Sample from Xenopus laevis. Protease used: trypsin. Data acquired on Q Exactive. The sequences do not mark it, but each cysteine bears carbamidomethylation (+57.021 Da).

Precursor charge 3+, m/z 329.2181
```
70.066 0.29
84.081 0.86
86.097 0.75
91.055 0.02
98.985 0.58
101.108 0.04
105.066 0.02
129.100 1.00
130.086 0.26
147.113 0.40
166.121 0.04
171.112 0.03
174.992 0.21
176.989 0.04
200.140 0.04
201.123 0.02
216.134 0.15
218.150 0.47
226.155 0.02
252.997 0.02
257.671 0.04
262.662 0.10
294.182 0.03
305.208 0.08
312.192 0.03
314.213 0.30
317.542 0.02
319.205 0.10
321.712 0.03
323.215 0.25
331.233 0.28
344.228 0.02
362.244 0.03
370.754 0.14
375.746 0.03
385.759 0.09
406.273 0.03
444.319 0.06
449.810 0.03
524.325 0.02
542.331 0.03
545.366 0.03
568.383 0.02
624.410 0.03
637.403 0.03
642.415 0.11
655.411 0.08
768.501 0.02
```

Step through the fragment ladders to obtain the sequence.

The precursor is at m/z 329.2181, its charge is 3+, and its neutral mass is 984.632 Da.

y series | from C-terminus | start H2O + H+ (19.018):
y1 147.113: +128.095 = K
y2 218.150: +71.037 = A
y3 331.233: +113.083 = L/I
y4 444.319: +113.086 = L/I
y5 545.366: +101.047 = T
y6 642.415: +97.049 = P
Remaining mass between the last y ion and MH+: 343.22 = unidentified residues

b ions in order from the N-terminus, measured from a proton (1.007):
b2 216.134: +215.127 = a gap that may be K + S (this step gives no order)
b3 344.228: +128.094 = K
b5 542.331: +198.103 = a gap that may be P + T (this step gives no order)
b6 655.411: +113.080 = L/I
b7 768.501: +113.090 = L/I
(MH+ - H2O) less the final b ion: 199.13 = a gap that may be A + K (this step gives no order)

Reading, N- to C-terminus: [215.127 Da]KPTLLAK (unresolved stretches are given as masses). Read L as L or I.

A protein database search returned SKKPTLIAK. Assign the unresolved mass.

The gap of 215.127 is SK, calculated 215.127.
Its calculated mass is 984.633 Da, and the precursor gives 984.632.

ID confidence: 0.99
Peak assignments: 84.081 -> imm K-NH3, 86.097 -> imm L/I, 218.150 -> y(2)+, 147.113 -> y(1)+, 314.213 -> y(3)-NH3+, 70.066 -> imm P, 331.233 -> y(3)+, 130.086 -> y(1)-NH3+, 323.215 -> precursor-H2O+++, 216.134 -> b(2)+, 642.415 -> y(6)+, 262.662 -> b(5)-H2O++, 319.205 -> b(6)-H2O++, 385.759 -> y(7)++, 655.411 -> b(6)+, 444.319 -> y(4)+, 200.140 -> y(2)-H2O+, 101.108 -> imm K, 166.121 -> y(3)++, 375.746 -> b(7)-H2O++, 449.810 -> y(8)++, 545.366 -> y(5)+, 637.403 -> b(6)-H2O+, 624.410 -> y(6)-H2O+, 294.182 -> PTL-H2O internal, 312.192 -> PTL internal, 321.712 -> y(6)++, 542.331 -> b(5)+, 226.155 -> KP internal, 344.228 -> b(3)+, 768.501 -> b(7)+, 201.123 -> y(2)-NH3+, 524.325 -> b(5)-H2O+